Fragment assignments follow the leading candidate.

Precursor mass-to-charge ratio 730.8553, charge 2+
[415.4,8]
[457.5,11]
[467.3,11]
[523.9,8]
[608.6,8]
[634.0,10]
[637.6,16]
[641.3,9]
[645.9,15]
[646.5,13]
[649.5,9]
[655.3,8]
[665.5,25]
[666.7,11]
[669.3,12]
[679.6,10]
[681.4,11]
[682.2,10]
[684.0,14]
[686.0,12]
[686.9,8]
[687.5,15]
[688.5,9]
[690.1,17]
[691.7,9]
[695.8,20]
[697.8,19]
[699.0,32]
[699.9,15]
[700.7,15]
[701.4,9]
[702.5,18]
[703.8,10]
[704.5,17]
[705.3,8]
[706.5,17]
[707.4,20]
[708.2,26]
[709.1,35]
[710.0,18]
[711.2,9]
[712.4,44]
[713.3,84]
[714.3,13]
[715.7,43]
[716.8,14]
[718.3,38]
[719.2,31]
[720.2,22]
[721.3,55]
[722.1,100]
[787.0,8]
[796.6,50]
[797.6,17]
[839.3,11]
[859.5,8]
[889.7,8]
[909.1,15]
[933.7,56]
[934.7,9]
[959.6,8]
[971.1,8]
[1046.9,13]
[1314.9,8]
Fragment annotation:
y7	796.6
y8 +H	933.7
y9^2 +L	523.9
y11^2 +ED	645.9
y12^2 +V	695.8
b4	415.4
b6 +LH	665.5
b12	1314.9
b7-H2O	704.5
p-H2O^2	722.1
b6 M+1	666.7
b7-H2O M+1	705.3
y7 M+1	797.6
y8 M+1	934.7
Call: AVEDLHGTTFQDK
How sure: almost certain
PTMs: none | Calculated monoisotopic mass: 1459.6943 Da | Precursor error: +1.2 ppm | Matched intensity: 28% | Bonds covered: 6 of 12 | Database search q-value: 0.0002 | Taxon: Selaginella moellendorffii | Residues whose order the peaks leave open: E3-D4, G7-D12

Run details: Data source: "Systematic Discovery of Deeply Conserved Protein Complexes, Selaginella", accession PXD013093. The biological material was derived from Selaginella moellendorffii. Co-fractionation mass spectrometry of a native protein extract from the spike moss Selaginella moellendorffii to discover conserved protein complexes. One extract from green tissue was separated by size exclusion chromatography and by a triple-column ion exchange series, and each fraction was analysed by LC-MS/MS. The sample: run type: fraction series; material: green tissue; extract: native protein extract, size exclusion chromatography; fraction: SEC fraction 20. Protein cleavage by trypsin. Mass spectrometer used: Orbitrap Fusion Lumos. Fragment tolerance: 0.5 m/z.